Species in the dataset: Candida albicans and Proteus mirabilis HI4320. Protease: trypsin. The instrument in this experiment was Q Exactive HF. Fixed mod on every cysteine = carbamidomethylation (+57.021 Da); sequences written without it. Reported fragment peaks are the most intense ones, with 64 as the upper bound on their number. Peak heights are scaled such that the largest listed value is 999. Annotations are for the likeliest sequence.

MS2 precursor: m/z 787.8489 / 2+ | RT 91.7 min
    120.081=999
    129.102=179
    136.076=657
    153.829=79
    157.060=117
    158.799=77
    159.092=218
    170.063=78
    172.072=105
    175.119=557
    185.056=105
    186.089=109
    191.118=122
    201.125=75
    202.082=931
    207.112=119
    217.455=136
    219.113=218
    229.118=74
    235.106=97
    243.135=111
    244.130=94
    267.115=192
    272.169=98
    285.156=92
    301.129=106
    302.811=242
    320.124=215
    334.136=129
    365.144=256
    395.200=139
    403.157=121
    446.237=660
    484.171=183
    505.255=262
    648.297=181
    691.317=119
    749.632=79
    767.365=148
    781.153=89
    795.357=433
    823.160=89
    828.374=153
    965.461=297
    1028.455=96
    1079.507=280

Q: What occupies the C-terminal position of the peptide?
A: That is arginine (R).

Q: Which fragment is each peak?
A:
120.081	immonium F
202.082	b(2)
446.237	y(4)
136.076	immonium Y
175.119	y(1)
795.357	y(7)
965.461	y(9)
1079.507	y(10)
365.144	b(3)
648.297	y(6)
207.112	int FS-CO
172.072	int NG
185.056	b(2)-NH3
235.106	int FS
285.156	int NGI

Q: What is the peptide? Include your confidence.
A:
  SNYMNGIFSDGVDR [0.99]

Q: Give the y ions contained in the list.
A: y1, y4, y6, y7, y9 and y10.

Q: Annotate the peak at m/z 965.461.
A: The peak at m/z 965.461 is y(9): the last 9 residues (GIFSDGVDR), charge 1+.